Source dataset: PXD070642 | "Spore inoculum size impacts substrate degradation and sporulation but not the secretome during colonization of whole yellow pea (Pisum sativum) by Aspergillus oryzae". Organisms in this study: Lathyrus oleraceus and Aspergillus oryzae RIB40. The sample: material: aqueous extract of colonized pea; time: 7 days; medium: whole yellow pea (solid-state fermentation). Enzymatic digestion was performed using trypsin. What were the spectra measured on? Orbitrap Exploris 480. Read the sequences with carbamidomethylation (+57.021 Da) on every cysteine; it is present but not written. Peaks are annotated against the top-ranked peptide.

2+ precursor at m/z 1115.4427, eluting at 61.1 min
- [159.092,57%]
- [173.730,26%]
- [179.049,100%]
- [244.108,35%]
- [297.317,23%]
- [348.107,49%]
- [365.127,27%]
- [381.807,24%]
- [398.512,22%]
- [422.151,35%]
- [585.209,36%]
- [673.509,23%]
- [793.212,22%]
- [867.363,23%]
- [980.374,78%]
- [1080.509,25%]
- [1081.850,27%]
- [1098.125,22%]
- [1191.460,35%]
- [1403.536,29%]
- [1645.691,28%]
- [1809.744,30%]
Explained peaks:
179.049  y1 +C
365.127  y2 +W
422.151  y3 +G
585.209  y4 +Y
980.374  b9
1191.460  b11 +PN
1403.536  b13 +PD
1645.691  b15 +IE
244.108  int GW
159.092  imm(W)
Leading candidate: GSGNFCGHYPNPDIEYGWC
P(correct): 90%
Not ruled out: none
Calculated monoisotopic mass: 2228.8680 Da
Error: +1.3 ppm
Cleavages seen: 7 of 18
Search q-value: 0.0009
Termini: one end was not made by the enzyme
Stretches of unproven order: G1-Y9, P10-N11, P12-D13, I14-E15